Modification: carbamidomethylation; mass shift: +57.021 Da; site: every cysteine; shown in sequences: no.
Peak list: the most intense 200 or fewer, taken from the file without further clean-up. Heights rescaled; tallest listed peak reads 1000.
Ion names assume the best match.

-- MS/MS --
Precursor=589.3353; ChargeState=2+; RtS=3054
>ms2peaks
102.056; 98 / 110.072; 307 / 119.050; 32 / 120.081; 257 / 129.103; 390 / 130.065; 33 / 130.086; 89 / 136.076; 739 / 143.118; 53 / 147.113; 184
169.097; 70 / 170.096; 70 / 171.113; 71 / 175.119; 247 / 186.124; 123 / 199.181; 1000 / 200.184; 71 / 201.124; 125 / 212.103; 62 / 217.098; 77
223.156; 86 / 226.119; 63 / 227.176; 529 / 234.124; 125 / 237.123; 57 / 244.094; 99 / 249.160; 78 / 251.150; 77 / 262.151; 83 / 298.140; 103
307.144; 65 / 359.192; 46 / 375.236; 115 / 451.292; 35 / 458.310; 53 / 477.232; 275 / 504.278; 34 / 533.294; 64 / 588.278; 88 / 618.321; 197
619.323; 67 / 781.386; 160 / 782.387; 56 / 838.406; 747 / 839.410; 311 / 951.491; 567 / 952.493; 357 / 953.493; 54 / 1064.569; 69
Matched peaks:
- y_1 +R, 175.119
- y_2 +S, 262.151
- y_3 +I, 375.236
- y_4 +E, 504.278
- y_5 +N, 618.321
- y_6 +Y, 781.386
- y_7 +G, 838.406
- y_8 +L, 951.491
- y_9 +L, 1064.569
- b_2 +LL, 227.176
- a_2, 199.181
- internal LG-CO, 143.118
- internal LG, 171.113
- internal IS, 201.124
- internal NE, 244.094
- imm. E, 102.056
- imm. Y, 136.076
- a_2 13C, 200.184
- y_5 13C, 619.323
- y_6 13C, 782.387
- y_7 13C, 839.410
- y_8 13C, 952.493
- y_8 13C2, 953.493
Plausible peptides: {"LLLGYNEISR": "99%"}
Modified residues: none | Formula: C53H88N14O16 | Calculated mass: 1176.6503 Da | Explained intensity: 67% | Bond coverage: 9 of 9 | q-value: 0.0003 | Protein's organism: Equus caballus | Measured neutral mass: 1176.656 Da

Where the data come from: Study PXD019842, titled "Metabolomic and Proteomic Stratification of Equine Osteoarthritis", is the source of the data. Source organism: Equus caballus. Recorded for this sample: material: synovial fluid; extract: ProteoMiner depleted. Digest: trypsin. For these measurements the instrument was Q Exactive.